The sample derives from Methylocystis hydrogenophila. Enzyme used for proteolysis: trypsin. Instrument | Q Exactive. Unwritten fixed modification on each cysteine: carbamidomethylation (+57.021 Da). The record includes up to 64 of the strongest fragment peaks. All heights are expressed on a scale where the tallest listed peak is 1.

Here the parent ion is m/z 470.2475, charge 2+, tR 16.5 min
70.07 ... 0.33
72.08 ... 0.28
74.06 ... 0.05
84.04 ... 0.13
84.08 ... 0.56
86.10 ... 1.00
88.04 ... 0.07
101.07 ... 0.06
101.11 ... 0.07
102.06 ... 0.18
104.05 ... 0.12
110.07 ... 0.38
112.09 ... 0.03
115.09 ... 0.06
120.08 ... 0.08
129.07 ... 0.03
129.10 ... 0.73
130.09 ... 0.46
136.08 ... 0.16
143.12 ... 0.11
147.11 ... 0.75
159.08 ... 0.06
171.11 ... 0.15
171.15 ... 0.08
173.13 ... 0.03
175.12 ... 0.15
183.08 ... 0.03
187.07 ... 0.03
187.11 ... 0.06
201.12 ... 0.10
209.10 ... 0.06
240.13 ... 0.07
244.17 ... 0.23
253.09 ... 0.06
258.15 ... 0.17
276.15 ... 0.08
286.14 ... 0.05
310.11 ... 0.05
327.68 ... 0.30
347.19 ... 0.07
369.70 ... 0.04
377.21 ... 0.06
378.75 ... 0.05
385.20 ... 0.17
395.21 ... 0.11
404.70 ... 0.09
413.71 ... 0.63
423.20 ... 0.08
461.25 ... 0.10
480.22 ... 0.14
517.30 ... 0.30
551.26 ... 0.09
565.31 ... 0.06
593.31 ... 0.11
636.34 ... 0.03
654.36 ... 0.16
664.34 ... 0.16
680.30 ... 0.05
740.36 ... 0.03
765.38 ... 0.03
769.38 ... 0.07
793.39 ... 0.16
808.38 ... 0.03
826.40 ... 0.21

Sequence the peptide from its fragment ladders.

The 2+ precursor ion, m/z 470.2475, has neutral mass 938.480 Da.

Stepping through the y ions from the C-terminus, beginning from water plus a proton (19.018):
y1 147.11: +128.09 = K
y2 276.15: +129.04 = E
y3 347.19: +71.04 = A
y5 517.30: +170.11 = a gap (could be A + V, or G + L/I, in either order)
y6 654.36: +137.06 = H
y7 769.38: +115.02 = D
y8 826.40: +57.02 = G
Final y -> MH+: 113.09 = L/I

The b ladder begins at 1.007 (a proton) and is read from the N-terminus:
b2 171.11: +170.10 = a gap (could be A + V, or G + L/I, in either order)
b3 286.14: +115.03 = D
b4 423.20: +137.06 = H
b5 480.22: +57.02 = G
b6 593.31: +113.09 = L/I
b7 664.34: +71.03 = A
b8 793.39: +129.05 = E
Difference between MH+ less water and the last b ion: 128.09 = K

Peptide match LGDHGLAEK; calc. mass 938.482 Da. Caveat: nothing in these steps tells L from I.

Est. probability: 99%
Peaks accounted for: 84.04 (imm. E-H2O), 84.08 (imm. K-NH3), 86.10 (imm. L/I), 88.04 (imm. D), 101.11 (imm. K), 102.06 (imm. E), 110.07 (imm. H), 129.10 (y1-H2O), 130.09 (y1-NH3), 143.12 (a2), 147.11 (y1), 171.11 (b2), 253.09 (internal DH), 258.15 (a3), 276.15 (y2), 286.14 (b3), 310.11 (internal GDH), 327.68 (y6++), 347.19 (y3), 385.20 (y7++), 395.21 (a4), 404.70 (y8-H2O++), 413.71 (y8++), 423.20 (b4), 461.25 (precursor-H2O++), 480.22 (b5), 517.30 (y5), 565.31 (a6), 593.31 (b6), 636.34 (y6-H2O), 654.36 (y6), 664.34 (b7), 769.38 (y7), 793.39 (b8), 826.40 (y8)